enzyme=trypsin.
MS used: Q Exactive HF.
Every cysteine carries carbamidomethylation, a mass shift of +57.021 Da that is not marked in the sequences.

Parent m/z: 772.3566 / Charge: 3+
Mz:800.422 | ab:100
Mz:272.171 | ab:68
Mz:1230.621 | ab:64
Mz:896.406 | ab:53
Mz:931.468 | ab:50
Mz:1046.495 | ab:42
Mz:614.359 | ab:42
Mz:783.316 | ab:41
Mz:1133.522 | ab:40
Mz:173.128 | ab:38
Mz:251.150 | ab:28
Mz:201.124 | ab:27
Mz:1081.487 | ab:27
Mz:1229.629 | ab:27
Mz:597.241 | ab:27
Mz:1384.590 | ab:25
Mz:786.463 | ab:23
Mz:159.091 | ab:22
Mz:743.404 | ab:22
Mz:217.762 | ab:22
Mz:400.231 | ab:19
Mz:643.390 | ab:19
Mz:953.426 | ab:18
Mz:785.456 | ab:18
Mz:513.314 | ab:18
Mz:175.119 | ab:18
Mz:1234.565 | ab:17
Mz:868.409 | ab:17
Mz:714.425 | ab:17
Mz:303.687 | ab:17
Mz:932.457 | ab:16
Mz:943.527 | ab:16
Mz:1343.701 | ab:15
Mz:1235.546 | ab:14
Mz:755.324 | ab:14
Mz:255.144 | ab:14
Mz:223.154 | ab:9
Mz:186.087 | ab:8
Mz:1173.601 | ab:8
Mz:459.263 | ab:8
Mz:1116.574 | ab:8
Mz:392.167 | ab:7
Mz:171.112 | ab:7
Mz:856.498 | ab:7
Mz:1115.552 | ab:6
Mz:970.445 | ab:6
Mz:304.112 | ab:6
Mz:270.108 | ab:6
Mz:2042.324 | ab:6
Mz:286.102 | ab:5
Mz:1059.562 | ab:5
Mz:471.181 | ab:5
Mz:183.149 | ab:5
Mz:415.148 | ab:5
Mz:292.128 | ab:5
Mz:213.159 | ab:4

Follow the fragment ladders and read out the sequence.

The precursor has m/z 772.3566 and charge 3+, which gives a neutral mass of 2314.048 Da.

y fragments, read from the C-terminus, starting with one water and one proton (19.018):
y1 175.119: +156.101 = R
y2 272.171: +97.052 = P
y3 400.231: +128.060 = Q
y4 513.314: +113.083 = L/I
y5 614.359: +101.045 = T
y6 743.404: +129.045 = E
y7 800.422: +57.018 = G
y8 931.468: +131.046 = M
y9 1046.495: +115.027 = D
y10 1133.522: +87.027 = S
y11 1234.565: +101.043 = T
From the last y ion to the intact peptide (MH+): 1080.49 = residues left unassigned

b series, N-terminal residue first, counted from a proton (1.007):
b2 251.150: +250.143 = maybe H + L/I; order not shown
b ion 597.241: +346.091 = maybe C(+57.02) + W; order not shown
b ion 783.316: +186.075 = W
b ion 896.406: +113.090 = L/I
b ion 953.426: +57.020 = G
b ion 1081.487: +128.061 = Q
b ion 1384.590: +303.103 = residues left unassigned

That gives [250.143][346.091]WLGQTSDMGETLQPR; these steps do not settle the rest. Each L may be isoleucine.

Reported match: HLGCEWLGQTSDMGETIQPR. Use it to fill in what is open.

The gap of 250.143 is HL, calculated 250.143.
The gap of 346.091 is GC[Carbamidomethyl]E, calculated 346.095.
Whole peptide: calculated 2314.047 Da, measured 2314.048.

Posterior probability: 0.99
Fragment assignments: 800.422 is y7, 272.171 is y2, 896.406 is b7, 931.468 is y8, 1046.495 is y9, 614.359 is y5, 783.316 is b6, 1133.522 is y10, 251.150 is b2, 1081.487 is b9, 597.241 is b5, 1384.590 is b12, 159.091 is imm W, 743.404 is y6, 400.231 is y3, 953.426 is b8, 513.314 is y4, 175.119 is y1, 1234.565 is y11, 868.409 is a7, 755.324 is a6, 255.144 is y2-NH3, 223.154 is a2, 186.087 is int. GQ, 392.167 is b6^2, 171.112 is int. LG, 304.112 is int. TSD, 286.102 is int. TSD-H2O
Probably co-isolated: SIIGGGDSAAAAINLGR, charge 2, m/z 771.92; its peaks: 201.124 is b2, 459.263 is y4, 643.390 is y6, 714.425 is y7, 785.456 is y8, 856.498 is y9, 943.527 is y10